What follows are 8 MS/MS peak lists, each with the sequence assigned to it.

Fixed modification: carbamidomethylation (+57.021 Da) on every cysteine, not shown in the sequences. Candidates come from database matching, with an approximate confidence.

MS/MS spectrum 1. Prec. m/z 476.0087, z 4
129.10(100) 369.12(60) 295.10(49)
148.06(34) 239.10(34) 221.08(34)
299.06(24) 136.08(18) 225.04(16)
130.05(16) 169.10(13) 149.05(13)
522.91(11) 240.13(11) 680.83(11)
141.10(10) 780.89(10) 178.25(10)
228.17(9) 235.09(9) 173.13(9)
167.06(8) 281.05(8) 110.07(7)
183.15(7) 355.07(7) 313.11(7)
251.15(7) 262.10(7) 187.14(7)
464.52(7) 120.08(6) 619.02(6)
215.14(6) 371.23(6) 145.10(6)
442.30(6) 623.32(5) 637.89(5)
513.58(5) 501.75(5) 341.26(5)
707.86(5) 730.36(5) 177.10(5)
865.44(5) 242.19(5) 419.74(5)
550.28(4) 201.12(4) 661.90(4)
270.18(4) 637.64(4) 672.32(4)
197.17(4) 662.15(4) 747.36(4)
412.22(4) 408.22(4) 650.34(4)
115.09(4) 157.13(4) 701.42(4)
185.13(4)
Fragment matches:
148.06,y1 +E
262.10,y2 +N
865.44,y7
501.75,y8++ +H
623.32,y10++ +DK
680.83,y11++ +D
730.36,y12++ +V
780.89,y13++ +T
228.17,b2 +VK
341.26,b3 +I
442.30,b4 +T
130.05,y1-H2O
672.32,y11-NH3++
110.07,imm(H)
136.08,imm(Y)
Interpretation: VKITVDDKHYQKALNE
P(correct): 99%
Chemical formula: C84H137N23O27
Backbone bonds with an ion: 9 of 15
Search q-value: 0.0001
Protein match: Alpha-S2-casein (CSN1S2, P02663)

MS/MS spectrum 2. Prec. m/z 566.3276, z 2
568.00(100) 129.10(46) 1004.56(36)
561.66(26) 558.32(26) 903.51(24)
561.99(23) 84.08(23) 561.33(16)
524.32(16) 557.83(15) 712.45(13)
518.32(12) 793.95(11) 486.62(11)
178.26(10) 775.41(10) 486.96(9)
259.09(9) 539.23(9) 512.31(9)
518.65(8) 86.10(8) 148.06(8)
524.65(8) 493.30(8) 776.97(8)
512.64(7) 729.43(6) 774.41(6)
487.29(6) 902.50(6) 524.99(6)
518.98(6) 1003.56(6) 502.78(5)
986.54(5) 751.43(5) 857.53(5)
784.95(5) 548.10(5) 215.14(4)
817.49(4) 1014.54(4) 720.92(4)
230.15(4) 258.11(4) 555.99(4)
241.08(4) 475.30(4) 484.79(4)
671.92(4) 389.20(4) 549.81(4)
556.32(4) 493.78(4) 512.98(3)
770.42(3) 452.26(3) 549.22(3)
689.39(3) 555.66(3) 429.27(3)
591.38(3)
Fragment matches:
148.06,y1 +E
774.41,y6
902.50,y7 +K
1003.56,y8 +T
230.15,b2 +KT
258.11,y2-H2O
259.09,y2-NH3
84.08,imm(K-NH3)
86.10,imm(L/I)
Interpretation: KTKTRLQQE
P(correct): 90%
Chemical formula: C47H86N16O16
Backbone bonds with an ion: 4 of 8
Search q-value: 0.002
Protein match: Myosin-9 (MYH9, P35579)

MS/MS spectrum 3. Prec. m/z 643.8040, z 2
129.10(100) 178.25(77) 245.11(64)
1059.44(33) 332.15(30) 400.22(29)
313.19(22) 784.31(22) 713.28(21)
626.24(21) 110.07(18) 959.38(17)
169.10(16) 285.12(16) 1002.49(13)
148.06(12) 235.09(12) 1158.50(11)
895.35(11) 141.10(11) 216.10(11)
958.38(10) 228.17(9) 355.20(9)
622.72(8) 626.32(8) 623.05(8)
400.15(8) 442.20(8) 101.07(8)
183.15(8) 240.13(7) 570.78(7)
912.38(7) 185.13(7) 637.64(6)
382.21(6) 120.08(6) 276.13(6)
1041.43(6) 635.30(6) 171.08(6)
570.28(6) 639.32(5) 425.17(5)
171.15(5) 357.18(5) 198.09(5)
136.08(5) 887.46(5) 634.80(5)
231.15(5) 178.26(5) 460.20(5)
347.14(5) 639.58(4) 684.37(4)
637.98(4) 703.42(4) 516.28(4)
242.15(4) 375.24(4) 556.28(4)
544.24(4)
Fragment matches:
148.06,y1 +E
285.12,y2 +H
400.15,y3 +D
626.24,y5 +PE
713.28,y6 +S
784.31,y7 +A
912.38,y8 +Q
1059.44,y9 +F
1158.50,y10 +V
228.17,b2 +KV
375.24,b3 +F
887.46,b8
1002.49,b9 +D
570.28,b10++ +H
895.35,y8-NH3
1041.43,y9-H2O
634.80,prec-H2O++
635.30,prec-NH3++
101.07,imm(Q)
110.07,imm(H)
120.08,imm(F)
570.78,b10++ isotope
Interpretation: KVFQASPEDHE
P(correct): 99%
Chemical formula: C56H83N15O20
Backbone bonds with an ion: 9 of 10
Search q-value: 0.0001
Protein match: Large ribosomal subunit protein uL30m (MRPL30, Q8TCC3)

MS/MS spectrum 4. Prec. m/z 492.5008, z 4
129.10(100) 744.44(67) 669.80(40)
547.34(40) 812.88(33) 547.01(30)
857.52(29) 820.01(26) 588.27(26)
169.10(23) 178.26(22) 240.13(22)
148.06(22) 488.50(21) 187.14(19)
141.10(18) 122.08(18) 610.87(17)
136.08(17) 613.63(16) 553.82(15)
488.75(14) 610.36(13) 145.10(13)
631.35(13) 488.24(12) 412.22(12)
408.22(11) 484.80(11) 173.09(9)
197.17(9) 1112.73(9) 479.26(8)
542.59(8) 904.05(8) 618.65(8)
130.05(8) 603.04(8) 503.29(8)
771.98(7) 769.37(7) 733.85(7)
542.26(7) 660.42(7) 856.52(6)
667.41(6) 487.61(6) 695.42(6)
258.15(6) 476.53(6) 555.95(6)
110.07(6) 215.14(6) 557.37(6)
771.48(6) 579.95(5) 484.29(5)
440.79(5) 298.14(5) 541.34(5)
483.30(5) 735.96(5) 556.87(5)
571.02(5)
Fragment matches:
148.06,y1 +E
588.27,y10++
669.80,y11++ +Y
733.85,y12++ +K
769.37,y13++ +A
812.88,y14++ +S
542.26,y14+++
579.95,y15+++ +I
613.63,y16+++ +T
130.05,y1-H2O
483.30,b5-H2O
136.08,imm(Y)
542.59,y14+++ isotope
Interpretation: KTISAKYAEERDRAEAE
P(correct): 99%
Chemical formula: C82H135N25O31
Backbone bonds with an ion: 8 of 16
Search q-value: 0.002
Protein match: Myosin-9 (MYH9, P35579)

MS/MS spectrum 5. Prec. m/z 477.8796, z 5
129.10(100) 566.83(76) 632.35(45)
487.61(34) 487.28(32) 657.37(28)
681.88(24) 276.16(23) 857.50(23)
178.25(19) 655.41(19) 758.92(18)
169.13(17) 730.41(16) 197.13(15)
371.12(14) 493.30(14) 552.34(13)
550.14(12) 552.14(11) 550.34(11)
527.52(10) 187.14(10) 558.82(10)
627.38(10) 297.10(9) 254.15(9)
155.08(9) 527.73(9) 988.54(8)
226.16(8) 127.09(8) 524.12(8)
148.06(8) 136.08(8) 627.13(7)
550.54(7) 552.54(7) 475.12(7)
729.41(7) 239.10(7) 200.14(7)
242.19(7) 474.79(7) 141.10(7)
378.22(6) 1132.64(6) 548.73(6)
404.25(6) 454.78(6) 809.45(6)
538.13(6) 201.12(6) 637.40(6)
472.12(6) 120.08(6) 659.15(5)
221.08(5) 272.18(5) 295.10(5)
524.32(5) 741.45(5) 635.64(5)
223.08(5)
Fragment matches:
148.06,y1 +E
276.16,y2 +K
404.25,y3 +K
1132.64,y9
566.83,y9++
378.22,y9+++
632.35,y10++ +M
681.88,y11++ +V
730.41,y12++ +P
487.28,y12+++
758.92,y13++ +G
809.45,y14++ +T
242.19,b2 +LK
655.41,b6
169.13,b3-H2O++
637.40,b6-H2O
454.78,b9-H2O++
254.15,int(GPV)
729.41,int(PVRNVY)
136.08,imm(Y)
487.61,y12+++ isotope
Interpretation: LKLATQLTGPVMPVRNVYKKE
P(correct): 99%
Chemical formula: C108H185N29O29S
Backbone bonds with an ion: 11 of 20
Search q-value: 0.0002
Protein match: Large ribosomal subunit protein eL13 (RPL13, P26373)

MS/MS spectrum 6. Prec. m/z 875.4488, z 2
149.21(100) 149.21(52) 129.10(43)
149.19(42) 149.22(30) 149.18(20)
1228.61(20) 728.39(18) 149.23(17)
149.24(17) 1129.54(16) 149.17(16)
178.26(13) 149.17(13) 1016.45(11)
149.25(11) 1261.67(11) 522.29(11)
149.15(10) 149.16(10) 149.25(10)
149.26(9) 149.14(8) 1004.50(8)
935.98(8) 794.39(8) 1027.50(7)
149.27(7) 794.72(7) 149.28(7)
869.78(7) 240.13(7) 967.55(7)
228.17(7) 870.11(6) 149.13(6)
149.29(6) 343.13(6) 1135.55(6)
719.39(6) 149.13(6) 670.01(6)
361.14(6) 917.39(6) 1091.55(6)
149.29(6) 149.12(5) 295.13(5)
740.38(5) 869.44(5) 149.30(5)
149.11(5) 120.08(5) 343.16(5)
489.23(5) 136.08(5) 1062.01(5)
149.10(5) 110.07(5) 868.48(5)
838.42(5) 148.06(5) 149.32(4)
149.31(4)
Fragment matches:
148.06,y1 +E
295.13,y2 +F
522.29,y4 +KV
1261.67,y11
361.14,b4
489.23,b5 +K
917.39,b9
1016.45,b10 +V
1129.54,b11 +L
1228.61,b12 +V
728.39,b14++ +KV
343.13,b4-H2O
719.39,b14-H2O++
120.08,imm(F)
Interpretation: SGSEKPSEDVLVKVFE
P(correct): 99%
Chemical formula: C77H124N18O28
Backbone bonds with an ion: 8 of 15
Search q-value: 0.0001
Protein match: A-kinase anchor protein 17A (AKAP17A, Q02040)

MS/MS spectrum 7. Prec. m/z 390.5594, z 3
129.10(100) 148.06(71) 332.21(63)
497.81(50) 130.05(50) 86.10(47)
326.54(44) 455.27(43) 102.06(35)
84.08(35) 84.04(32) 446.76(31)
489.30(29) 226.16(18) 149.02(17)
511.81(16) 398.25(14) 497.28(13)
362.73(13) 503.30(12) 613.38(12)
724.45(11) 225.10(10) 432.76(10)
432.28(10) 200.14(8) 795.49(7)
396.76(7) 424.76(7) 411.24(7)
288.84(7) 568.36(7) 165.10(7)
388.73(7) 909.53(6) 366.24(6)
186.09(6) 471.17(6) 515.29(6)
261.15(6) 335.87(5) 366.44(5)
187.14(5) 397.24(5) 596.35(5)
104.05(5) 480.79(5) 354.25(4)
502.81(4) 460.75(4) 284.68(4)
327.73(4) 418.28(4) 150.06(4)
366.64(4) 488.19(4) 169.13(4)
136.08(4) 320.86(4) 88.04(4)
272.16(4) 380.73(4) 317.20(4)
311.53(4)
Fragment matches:
148.06,y1 +E
261.15,y2 +L
497.28,b4
596.35,b5 +V
724.45,b6 +K
362.73,b6++
795.49,b7 +A
398.25,b7++
909.53,b8 +N
455.27,b8++
511.81,b9++ +L
130.05,y1-H2O
446.76,b8-NH3++
502.81,b9-H2O++
503.30,b9-NH3++
84.04,a1
568.36,a5
84.08,imm(K-NH3)
86.10,imm(L/I)
102.06,imm(E)
Interpretation: [Gln->pyro-Glu]-QTKRVKANLE
P(correct): 99%
Chemical formula: C50H88N16O16
Backbone bonds with an ion: 6 of 9
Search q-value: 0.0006
Protein match: Myosin-9 (MYH9, P35579)

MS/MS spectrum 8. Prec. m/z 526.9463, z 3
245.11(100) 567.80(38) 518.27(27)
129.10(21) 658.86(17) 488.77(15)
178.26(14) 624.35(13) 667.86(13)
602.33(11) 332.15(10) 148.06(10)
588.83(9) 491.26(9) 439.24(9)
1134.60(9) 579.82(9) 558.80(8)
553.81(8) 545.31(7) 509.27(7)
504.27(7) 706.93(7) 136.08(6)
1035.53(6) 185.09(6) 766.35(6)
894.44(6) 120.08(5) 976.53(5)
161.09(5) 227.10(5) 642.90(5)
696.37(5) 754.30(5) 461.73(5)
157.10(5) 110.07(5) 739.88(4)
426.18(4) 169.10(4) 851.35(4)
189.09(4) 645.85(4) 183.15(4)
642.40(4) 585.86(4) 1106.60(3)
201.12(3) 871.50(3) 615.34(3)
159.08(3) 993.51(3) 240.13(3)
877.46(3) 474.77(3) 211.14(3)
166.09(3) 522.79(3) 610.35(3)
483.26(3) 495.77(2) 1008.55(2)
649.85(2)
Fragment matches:
148.06,y1 +E
245.11,y2 +P
332.15,y3 +S
159.08,b2 +AS
461.73,b10++
1035.53,b11 +L
518.27,b11++
1134.60,b12 +V
567.80,b12++
624.35,b13++ +I
667.86,b14++ +S
227.10,y2-H2O
509.27,b11-H2O++
558.80,b12-H2O++
615.34,b13-H2O++
658.86,b14-H2O++
157.10,int(SP-CO)
161.09,int(TS-CO)
169.10,int(PA)
185.09,int(SP)
189.09,int(TS)
201.12,int(IS)
110.07,imm(H)
Interpretation: ASPAHTSRGGLVISPE
P(correct): 90%
Chemical formula: C67H111N21O23
Backbone bonds with an ion: 7 of 15
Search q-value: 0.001
Protein match: Acyl-CoA dehydrogenase family member 10 (ACAD10, Q6JQN1)

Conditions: The sample is from Homo sapiens. The sample: material: cell lysate affinity pull-down; extract: anti-HA pull-down. Enzyme used for proteolysis: Glu-C. How were the spectra acquired? On Orbitrap Fusion Lumos, using HCD.